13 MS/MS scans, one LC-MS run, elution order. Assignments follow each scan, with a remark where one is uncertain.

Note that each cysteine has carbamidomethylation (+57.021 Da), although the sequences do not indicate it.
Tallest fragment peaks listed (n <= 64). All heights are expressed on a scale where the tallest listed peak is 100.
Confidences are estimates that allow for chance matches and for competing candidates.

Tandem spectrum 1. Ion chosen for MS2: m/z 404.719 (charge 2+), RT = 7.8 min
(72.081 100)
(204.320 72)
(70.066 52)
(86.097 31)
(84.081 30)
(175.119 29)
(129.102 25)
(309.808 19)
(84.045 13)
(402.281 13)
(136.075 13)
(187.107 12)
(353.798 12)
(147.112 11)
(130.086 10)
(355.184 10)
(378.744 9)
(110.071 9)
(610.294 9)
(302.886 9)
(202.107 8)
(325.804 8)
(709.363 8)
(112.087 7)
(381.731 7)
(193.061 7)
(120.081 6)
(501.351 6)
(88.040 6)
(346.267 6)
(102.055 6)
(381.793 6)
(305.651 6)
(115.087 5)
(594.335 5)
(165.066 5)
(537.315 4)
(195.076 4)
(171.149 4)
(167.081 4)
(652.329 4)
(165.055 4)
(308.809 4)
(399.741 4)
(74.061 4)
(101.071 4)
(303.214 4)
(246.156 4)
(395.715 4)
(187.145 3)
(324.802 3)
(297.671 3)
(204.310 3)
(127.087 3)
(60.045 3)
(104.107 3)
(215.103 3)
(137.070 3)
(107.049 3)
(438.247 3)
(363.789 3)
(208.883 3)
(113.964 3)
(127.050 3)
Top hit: VDGFSRK
Estimated confidence: 0.65
Precursor neutral mass: 807.423 Da
Fragment ions: 60.045: S immonium, 72.081: V immonium, 84.081: K-17 immonium, 88.040: D immonium, 112.087: R-17 immonium, 120.081: F immonium, 129.102: y1-18, 130.086: y1-17, 147.112: y1, 187.107: a2, 215.103: b2, 297.671: y5(2+), 303.214: y2, 355.184: y6(2+), 395.715: parent-18(2+), 537.315: y4, 594.335: y5, 709.363: y6

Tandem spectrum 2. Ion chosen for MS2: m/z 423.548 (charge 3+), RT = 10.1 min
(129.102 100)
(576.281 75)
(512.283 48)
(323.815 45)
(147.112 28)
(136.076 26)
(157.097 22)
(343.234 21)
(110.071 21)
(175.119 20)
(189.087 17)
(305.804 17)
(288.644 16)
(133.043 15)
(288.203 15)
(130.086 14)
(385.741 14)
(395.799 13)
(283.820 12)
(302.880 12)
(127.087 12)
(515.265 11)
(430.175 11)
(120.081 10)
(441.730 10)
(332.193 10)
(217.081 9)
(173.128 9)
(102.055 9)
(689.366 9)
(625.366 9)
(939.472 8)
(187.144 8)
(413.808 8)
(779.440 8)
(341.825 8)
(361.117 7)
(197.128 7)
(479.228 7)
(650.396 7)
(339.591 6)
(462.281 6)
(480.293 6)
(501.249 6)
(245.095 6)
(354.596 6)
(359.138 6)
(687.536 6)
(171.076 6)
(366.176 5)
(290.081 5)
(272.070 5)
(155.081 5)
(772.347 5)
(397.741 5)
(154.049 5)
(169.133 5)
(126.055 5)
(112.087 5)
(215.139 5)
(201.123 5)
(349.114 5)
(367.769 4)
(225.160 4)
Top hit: ISECEAVHPVK
Estimated confidence: 0.90
Precursor neutral mass: 1267.622 Da
Order not fixed by the main ion series: I1-S2, A6-V7, P9-V10
Fragment ions: 102.055: E immonium, 110.071: H immonium, 129.102: y1-18, 130.086: y1-17, 133.043: C(cam) immonium, 147.112: y1, 173.128: a2, 201.123: b2, 343.234: y3, 462.281: y4-18, 480.293: y4, 650.396: y6, 779.440: y7, 939.472: y8

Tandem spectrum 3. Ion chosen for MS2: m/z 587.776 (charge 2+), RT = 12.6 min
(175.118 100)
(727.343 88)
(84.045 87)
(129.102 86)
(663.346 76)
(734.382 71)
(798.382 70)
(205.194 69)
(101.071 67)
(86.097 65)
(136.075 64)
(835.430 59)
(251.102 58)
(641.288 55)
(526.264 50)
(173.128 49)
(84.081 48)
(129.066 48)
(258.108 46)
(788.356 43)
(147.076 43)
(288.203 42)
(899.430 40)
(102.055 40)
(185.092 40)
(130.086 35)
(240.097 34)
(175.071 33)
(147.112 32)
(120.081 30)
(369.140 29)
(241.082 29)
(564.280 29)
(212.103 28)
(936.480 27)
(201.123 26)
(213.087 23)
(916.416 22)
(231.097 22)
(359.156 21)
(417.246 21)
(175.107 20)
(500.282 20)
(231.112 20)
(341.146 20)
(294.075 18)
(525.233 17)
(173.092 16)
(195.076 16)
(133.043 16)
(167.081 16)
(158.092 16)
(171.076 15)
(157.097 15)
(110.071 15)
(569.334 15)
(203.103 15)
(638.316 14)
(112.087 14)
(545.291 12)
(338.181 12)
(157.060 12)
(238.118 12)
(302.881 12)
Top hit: SSTTAYM[Oxidation]ELR
Estimated confidence: 0.99
Precursor neutral mass: 1173.537 Da
Order not fixed by the main ion series: none
Fragment ions: 84.045: E-18 immonium, 86.097: L/I immonium, 102.055: E immonium, 112.087: R-17 immonium, 136.075: Y immonium, 147.076: a2, 157.060: b2-18, 158.092: y1-17, 175.071: b2, 175.118: y1, 258.108: b3-18, 288.203: y2, 359.156: b4-18, 417.246: y3, 500.282: y4-64, 564.280: y4, 663.346: y5-64, 727.343: y5, 734.382: y6-64, 798.382: y6, 835.430: y7-64, 899.430: y7, 936.480: y8-64

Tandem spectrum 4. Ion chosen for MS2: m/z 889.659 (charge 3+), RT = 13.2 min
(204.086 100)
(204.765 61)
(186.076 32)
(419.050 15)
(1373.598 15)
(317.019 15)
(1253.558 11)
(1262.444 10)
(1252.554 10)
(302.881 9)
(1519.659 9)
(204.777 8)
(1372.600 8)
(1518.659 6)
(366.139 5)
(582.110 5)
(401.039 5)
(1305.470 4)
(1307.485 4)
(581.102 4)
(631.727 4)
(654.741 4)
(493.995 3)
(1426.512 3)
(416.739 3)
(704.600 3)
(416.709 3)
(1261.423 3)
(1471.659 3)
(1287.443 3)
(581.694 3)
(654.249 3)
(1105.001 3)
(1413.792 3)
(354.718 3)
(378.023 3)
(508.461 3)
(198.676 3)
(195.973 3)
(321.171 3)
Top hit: not identified
Precursor neutral mass: 2665.955 Da

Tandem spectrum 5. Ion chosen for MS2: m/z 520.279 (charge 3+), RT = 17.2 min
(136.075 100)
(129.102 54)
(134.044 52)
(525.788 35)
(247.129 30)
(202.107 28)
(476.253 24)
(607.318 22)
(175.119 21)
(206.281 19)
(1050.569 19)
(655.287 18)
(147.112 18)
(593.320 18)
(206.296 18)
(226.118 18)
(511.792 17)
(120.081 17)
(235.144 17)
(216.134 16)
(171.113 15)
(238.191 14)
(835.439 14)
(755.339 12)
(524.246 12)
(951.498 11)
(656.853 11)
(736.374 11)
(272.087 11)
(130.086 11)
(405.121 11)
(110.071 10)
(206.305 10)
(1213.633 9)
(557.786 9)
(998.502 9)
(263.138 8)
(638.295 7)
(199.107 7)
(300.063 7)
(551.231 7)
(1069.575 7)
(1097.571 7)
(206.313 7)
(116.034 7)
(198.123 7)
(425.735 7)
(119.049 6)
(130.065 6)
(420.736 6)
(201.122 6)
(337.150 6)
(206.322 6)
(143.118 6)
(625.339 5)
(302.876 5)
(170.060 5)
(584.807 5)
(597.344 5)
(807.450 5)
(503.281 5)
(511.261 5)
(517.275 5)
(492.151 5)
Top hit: unknown
Precursor neutral mass: 1557.815 Da

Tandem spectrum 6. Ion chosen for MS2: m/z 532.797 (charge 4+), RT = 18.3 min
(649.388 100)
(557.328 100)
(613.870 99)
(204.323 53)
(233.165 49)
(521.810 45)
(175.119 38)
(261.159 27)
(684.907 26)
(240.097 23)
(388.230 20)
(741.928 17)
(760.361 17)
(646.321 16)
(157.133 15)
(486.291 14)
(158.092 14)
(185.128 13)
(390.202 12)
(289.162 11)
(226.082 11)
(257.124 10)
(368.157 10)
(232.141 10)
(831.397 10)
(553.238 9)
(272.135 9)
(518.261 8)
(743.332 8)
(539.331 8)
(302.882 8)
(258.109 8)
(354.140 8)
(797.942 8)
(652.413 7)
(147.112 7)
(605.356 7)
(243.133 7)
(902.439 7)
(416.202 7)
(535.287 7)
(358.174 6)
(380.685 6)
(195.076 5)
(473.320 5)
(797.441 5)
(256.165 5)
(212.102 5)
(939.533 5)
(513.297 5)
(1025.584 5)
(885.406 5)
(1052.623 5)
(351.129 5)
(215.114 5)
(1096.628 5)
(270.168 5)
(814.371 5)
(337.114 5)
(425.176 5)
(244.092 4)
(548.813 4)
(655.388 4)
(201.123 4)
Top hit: FLEQQNAALAAEVNRLKGR
Estimated confidence: 0.99
Precursor neutral mass: 2127.159 Da
Order not fixed by the main ion series: F1-L2, E12-R15, L16-K17
Fragment ions: 157.133: int. AL-28, 158.092: y1-17, 175.119: y1, 185.128: int. AL, 215.114: y2-17, 232.141: y2, 233.165: a2, 240.097: int. EQ-18, 243.133: int. LE, 256.165: int. AAL, 257.124: int. QQ, 258.109: int. EQ, 261.159: b2, 390.202: b3, 473.320: y4, 486.291: y8(2+), 513.297: y9-17(2+), 518.261: b4, 521.810: y9(2+), 548.813: y10-17(2+), 557.328: y10(2+), 605.356: y11-17(2+), 613.870: y11(2+), 646.321: b5, 649.388: y12(2+), 684.907: y13(2+), 741.928: y14(2+), 743.332: b6-17, 760.361: b6, 797.441: y15-17(2+), 797.942: y15-17(2+) isotope, 814.371: b7-17, 831.397: b7, 885.406: b8-17, 902.439: b8, 1025.584: y9-17, 1096.628: y10-17

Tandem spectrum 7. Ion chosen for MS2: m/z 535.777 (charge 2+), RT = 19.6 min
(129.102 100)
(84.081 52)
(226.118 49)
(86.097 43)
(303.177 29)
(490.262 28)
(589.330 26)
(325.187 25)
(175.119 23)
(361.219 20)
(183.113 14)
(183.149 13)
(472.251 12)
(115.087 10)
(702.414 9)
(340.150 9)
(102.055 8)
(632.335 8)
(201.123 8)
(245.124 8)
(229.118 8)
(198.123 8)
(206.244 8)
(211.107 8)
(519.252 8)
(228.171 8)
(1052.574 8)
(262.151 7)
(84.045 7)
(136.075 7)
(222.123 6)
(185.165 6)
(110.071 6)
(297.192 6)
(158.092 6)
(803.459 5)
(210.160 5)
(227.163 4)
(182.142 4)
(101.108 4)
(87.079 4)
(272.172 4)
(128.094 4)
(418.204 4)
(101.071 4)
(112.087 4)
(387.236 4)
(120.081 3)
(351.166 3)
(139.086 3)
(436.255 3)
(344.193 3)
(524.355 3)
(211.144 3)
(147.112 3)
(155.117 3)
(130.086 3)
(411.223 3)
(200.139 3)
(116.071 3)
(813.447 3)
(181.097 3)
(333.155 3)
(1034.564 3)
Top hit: unknown
Precursor neutral mass: 1069.539 Da

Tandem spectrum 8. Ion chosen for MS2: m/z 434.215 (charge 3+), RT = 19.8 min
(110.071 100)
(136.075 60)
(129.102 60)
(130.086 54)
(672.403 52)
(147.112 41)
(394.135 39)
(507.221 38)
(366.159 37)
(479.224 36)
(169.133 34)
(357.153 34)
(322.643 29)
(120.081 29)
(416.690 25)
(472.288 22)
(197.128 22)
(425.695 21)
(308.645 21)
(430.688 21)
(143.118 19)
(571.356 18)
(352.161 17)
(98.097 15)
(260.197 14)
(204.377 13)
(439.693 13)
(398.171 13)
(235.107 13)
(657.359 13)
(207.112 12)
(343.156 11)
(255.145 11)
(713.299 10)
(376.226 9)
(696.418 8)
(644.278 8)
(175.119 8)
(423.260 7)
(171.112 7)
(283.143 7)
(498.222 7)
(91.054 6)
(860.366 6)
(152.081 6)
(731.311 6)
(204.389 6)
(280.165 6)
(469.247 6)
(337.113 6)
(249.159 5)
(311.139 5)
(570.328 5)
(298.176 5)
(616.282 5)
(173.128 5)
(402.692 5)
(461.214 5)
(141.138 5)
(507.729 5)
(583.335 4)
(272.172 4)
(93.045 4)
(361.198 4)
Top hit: QFEPNDFYLK
Estimated confidence: 0.85
Precursor neutral mass: 1299.623 Da
Order not fixed by the main ion series: Q1-D6
Fragment ions: 120.081: F immonium, 129.102: y1-18, 130.086: y1-17, 136.075: Y immonium, 147.112: y1, 260.197: y2, 423.260: y3, 570.328: y4

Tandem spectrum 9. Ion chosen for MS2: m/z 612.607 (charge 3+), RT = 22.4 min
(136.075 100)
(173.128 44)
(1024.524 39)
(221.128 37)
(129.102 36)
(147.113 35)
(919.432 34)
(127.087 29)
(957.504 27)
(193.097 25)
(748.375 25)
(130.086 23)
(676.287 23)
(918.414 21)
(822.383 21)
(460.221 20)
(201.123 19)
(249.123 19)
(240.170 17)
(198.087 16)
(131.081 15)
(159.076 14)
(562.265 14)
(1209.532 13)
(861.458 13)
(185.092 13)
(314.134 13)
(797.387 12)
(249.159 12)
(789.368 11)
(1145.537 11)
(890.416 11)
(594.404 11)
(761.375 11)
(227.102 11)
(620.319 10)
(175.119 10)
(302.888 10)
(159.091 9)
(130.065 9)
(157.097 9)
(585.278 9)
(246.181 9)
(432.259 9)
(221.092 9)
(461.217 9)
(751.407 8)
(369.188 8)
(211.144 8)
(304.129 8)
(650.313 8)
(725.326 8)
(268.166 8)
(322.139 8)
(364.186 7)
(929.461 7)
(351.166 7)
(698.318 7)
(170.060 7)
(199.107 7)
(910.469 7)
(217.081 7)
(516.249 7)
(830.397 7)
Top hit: ASGYTFTDYNM[Oxidation]HWVK
Estimated confidence: 0.90
Precursor neutral mass: 1834.799 Da
Order not fixed by the main ion series: A1-S2, G3-F6, T7-Y9, N10-H12
Fragment ions: 129.102: y1-18, 130.086: y1-17, 131.081: a2, 136.075: Y immonium, 147.113: y1, 159.076: b2, 159.091: W immonium, 198.087: b3-18, 246.181: y2, 304.129: int. GYT-18, 322.139: int. GYT, 432.259: y3, 830.397: y6, 929.461: y7-64, 1145.537: y9-64, 1209.532: y9

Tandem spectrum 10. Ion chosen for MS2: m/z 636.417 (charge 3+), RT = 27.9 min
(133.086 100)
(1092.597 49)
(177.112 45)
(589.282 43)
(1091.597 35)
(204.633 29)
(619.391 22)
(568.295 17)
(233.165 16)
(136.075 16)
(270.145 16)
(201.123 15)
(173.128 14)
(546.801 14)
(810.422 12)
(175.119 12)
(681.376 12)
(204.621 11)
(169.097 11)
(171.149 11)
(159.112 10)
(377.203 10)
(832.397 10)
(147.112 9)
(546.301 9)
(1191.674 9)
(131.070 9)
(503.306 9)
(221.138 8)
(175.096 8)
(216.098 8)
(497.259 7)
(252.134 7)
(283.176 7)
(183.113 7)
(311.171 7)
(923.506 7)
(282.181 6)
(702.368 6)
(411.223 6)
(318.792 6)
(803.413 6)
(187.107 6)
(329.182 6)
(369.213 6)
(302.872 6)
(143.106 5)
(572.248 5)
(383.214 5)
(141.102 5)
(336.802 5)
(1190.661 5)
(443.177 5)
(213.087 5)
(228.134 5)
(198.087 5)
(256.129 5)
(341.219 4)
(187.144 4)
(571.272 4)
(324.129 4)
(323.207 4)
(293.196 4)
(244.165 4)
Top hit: no reliable match
Precursor neutral mass: 1906.229 Da
Several fragments fit a peptide of similar m/z: ISSVQSIVPALEIANAHR (3+, m/z 635.69): 175.119: y1, 201.123: b2, 383.214: y3, 497.259: y4, 568.295: y5, 681.376: y6, 810.422: y7, 923.506: y8, 1091.597: y10, 1190.661: y11

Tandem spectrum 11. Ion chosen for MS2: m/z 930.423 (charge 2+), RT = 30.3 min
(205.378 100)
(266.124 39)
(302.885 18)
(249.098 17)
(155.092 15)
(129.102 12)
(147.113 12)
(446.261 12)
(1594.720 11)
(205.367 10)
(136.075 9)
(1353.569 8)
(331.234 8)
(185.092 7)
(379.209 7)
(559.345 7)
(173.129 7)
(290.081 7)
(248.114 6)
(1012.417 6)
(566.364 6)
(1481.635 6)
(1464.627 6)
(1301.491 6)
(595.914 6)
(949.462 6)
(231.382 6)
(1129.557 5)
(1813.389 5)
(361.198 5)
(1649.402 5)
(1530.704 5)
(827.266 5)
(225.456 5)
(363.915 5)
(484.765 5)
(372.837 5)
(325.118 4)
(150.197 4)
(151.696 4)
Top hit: none found
Precursor neutral mass: 1858.831 Da

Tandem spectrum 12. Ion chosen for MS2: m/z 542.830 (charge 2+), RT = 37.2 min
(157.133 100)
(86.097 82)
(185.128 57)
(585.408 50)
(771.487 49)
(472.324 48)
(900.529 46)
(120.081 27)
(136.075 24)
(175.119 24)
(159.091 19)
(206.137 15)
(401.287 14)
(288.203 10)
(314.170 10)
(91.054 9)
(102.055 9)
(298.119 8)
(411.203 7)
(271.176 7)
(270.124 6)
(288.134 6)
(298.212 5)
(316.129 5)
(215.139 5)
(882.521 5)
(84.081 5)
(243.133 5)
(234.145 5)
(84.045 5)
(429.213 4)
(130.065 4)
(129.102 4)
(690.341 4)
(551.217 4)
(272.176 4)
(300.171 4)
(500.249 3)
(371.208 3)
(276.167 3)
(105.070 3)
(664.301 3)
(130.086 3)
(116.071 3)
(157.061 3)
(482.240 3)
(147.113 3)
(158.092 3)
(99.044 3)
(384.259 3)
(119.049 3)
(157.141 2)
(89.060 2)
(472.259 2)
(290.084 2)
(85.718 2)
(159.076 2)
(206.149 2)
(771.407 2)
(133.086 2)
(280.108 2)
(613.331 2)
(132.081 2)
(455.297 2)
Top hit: ALEWLALIR
Estimated confidence: 0.99
Precursor neutral mass: 1083.645 Da
Order not fixed by the main ion series: A1-L2
Fragment ions: 84.045: E-18 immonium, 86.097: L/I immonium, 102.055: E immonium, 157.133: a2, 158.092: y1-17, 159.091: W immonium, 175.119: y1, 185.128: b2, 215.139: int. LE-28, 243.133: int. LE, 271.176: y2-17, 272.176: int. WL-28, 288.134: int. EW-28, 288.203: y2, 298.119: int. EW-18, 298.212: int. LAL, 300.171: int. WL, 314.170: b3, 316.129: int. EW, 371.208: int. WLA, 384.259: y3-17, 401.287: y3, 411.203: int. LEW-18, 429.213: int. LEW, 455.297: y4-17, 472.324: y4, 482.240: b4-18, 500.249: b4, 585.408: y5, 613.331: b5, 771.487: y6, 882.521: y7-18, 900.529: y7

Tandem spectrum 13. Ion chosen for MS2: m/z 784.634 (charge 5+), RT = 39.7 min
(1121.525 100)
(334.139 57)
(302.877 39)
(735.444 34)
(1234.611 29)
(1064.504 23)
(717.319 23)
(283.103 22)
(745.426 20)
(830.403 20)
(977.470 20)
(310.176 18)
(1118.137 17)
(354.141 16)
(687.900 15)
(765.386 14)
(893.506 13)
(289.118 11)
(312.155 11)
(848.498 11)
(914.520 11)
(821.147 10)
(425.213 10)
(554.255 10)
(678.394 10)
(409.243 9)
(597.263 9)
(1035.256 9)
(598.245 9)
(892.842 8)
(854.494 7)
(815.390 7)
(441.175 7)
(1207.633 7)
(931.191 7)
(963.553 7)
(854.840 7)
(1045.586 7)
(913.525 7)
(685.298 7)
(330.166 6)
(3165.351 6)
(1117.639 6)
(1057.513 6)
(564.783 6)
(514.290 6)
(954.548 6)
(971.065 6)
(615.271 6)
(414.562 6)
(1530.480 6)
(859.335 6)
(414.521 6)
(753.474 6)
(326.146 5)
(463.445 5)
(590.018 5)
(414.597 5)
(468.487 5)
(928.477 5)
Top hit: no peptide assigned
Precursor neutral mass: 3918.134 Da

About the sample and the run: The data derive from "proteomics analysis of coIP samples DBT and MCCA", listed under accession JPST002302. The biological material was derived from Mus musculus. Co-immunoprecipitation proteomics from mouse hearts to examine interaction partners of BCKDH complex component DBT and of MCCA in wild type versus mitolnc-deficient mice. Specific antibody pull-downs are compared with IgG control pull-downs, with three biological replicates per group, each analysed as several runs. The sample: genotype: wild type; treatment: IgG control pull-down. Protein digestion was performed with trypsin. Instrument and fragmentation method: Q Exactive, HCD.